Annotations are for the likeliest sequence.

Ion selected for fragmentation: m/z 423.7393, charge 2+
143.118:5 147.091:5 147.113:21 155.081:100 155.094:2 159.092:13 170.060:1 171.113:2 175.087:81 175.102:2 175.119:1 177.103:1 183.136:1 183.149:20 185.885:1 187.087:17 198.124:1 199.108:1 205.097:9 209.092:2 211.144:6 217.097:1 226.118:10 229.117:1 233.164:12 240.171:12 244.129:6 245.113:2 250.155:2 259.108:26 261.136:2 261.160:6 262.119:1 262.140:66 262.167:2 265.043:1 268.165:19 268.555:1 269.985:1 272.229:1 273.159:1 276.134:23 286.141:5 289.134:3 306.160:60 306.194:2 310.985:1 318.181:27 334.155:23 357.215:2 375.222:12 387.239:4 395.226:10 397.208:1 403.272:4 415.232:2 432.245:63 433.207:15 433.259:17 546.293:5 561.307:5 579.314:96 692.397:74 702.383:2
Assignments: 143.118 (int(GL-CO)) | 147.113 (y(1)) | 155.081 (b(2)) | 171.113 (int(GL)) | 177.103 (int(FG-CO)) | 183.149 (int(PL-CO)) | 205.097 (int(FG)) | 211.144 (int(PL)) | 229.117 (int(LD)) | 233.164 (int(LF-CO)) | 240.171 (a(3)) | 244.129 (y(2)-H2O) | 245.113 (y(2)-NH3) | 250.155 (b(3)-H2O) | 261.160 (int(LF)) | 262.140 (y(2)) | 268.165 (b(3)) | 286.141 (int(GLD)) | 318.181 (int(LFG)) | 357.215 (y(3)-H2O) | 375.222 (y(3)) | 387.239 (a(4)) | 395.226 (y(7) 2+) | 415.232 (b(4)) | 432.245 (y(4)) | 433.207 (int(FGLD)) | 561.307 (y(5)-H2O) | 579.314 (y(5)) | 692.397 (y(6))
Peptide: GPLFGLDK
Certainty: almost certain, 99%
Runners-up: -
Modifications: none; Chemical formula: C40H63N9O11; Mass error: -0.8 ppm; Share of listed intensity explained: 65%; From protein: Lon protease (lon, A0A161PEK6); Protein's organism: Bdellovibrio bacteriovorus; Neutral mass: 845.464 Da; Stretches of unproven order: none

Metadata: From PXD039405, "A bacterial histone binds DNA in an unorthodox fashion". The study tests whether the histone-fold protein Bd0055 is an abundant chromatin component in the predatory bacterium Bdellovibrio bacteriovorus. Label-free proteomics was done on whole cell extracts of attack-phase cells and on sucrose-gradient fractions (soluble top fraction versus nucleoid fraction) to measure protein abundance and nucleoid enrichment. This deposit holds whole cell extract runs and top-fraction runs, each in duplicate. The sample: organism: Bdellovibrio bacteriovorus; material: cells; extract: whole cell extract; method: Q Exactive, HCD, 120 min gradient. Enzyme: trypsin. How were the ions fragmented? By HCD.